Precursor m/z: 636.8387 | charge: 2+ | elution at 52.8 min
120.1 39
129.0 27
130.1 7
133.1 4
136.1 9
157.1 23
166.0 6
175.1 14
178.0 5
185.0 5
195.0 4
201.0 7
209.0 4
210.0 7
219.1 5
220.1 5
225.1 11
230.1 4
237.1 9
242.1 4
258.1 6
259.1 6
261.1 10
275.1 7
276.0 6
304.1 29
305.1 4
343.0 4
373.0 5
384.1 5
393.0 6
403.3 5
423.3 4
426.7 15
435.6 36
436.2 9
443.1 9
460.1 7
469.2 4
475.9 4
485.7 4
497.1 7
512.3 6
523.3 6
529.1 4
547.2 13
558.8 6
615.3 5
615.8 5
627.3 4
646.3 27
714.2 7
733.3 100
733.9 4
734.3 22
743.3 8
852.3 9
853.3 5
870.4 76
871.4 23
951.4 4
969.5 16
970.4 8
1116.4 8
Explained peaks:
* 175.1 = y1+
* 460.1 = y4+
* 547.2 = y5+
* 646.3 = y6+
* 733.3 = y7+
* 870.4 = y8+
* 435.6 = y8++
* 969.5 = y9+
* 1116.4 = y10+
* 558.8 = y10++
* 304.1 = b2+
* 403.3 = b3+
* 627.3 = b5+
* 258.1 = y2-H2O+
* 443.1 = y4-NH3+
* 426.7 = y8-H2O++
* 951.4 = y9-H2O+
* 129.0 = a1+
* 512.3 = a4+
* 157.1 = b1+ or y1-H2O+
* 120.1 = imm(F)
* 871.4 = y8+ isotope
* 970.4 = y9+ isotope
Putative peptide: [+43.0058]-IFVHSVSPSTR (prob. 85%)
Chemical formula: C56H89N17O17; Calculated monoisotopic mass: 1271.6622 Da; Intensity explained: 66%; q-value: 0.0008; Measured neutral mass: 1271.663 Da

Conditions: Protease for the digest: trypsin. Fragmented using HCD. Fragment masses are of low resolution, good to about 0.5 m/z.